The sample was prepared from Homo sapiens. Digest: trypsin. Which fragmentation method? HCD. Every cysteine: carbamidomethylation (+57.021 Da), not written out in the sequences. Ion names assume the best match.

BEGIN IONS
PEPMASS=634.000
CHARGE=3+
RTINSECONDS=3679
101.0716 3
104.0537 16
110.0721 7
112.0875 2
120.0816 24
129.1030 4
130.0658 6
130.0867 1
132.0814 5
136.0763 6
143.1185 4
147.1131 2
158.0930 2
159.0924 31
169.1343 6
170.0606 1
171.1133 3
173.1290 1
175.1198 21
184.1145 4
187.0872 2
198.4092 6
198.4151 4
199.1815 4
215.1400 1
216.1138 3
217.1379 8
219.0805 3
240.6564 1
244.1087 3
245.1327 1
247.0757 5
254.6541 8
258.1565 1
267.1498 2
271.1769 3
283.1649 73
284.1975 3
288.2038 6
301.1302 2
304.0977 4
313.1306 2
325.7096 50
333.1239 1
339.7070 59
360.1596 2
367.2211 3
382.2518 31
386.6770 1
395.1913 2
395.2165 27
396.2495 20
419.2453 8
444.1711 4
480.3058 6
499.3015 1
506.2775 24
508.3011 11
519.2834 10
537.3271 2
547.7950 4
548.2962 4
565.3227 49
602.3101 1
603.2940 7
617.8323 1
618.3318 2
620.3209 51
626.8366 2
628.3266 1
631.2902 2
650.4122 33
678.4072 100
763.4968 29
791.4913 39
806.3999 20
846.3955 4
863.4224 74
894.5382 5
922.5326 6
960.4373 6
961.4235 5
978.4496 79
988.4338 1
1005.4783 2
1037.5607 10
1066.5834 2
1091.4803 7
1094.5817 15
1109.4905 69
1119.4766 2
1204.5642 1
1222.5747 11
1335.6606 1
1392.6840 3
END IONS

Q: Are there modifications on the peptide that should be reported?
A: No reportable modification.

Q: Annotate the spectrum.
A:
- imm(M), 104.0537
- imm(H), 110.0721
- imm(R-NH3), 112.0875
- LG-CO internal, 143.1185
- y1-NH3, 158.0930
- imm(W), 159.0924
- LG internal, 171.1133
- y1, 175.1198
- GW-CO internal, 216.1138
- IM-CO internal, 217.1379
- SM internal, 219.0805
- GW internal, 244.1087
- IM internal, 245.1327
- MD internal, 247.0757
- b4++, 254.6541
- b2, 258.1565
- y2-NH3, 271.1769
- b5++, 283.1649
- LGL internal, 284.1975
- y2, 288.2038
- WN internal, 301.1302
- MDG internal, 304.0977
- NSM internal, 333.1239
- b6++, 339.7070
- IMD internal, 360.1596
- a3, 367.2211
- y6-NH3++, 395.1913
- b3, 395.2165
- b7++, 396.2495
- y3, 419.2453
- a4, 480.3058
- y4, 506.2775
- b4, 508.3011
- b9++, 519.2834
- a5, 537.3271
- b10++, 547.7950
- b5-NH3, 548.2962
- b5, 565.3227
- y5-H2O, 602.3101
- y5-NH3, 603.2940
- y5, 620.3209
- p-NH3+++, 628.3266
- a6, 650.4122
- b6, 678.4072
- a7, 763.4968
- b7, 791.4913
- y6, 806.3999
- y7-NH3, 846.3955
- y7, 863.4224
- a8, 894.5382
- b8, 922.5326
- y8-H2O, 960.4373
- y8-NH3, 961.4235
- y8, 978.4496
- b9, 1037.5607
- a10, 1066.5834
- y9-H2O, 1091.4803
- b10, 1094.5817
- y9, 1109.4905
- y10-H2O, 1204.5642
- y10, 1222.5747
- y11, 1335.6606
- y12, 1392.6840

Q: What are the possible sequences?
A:
1. RTHLGLIMDGWNSMIR (confidence 99%)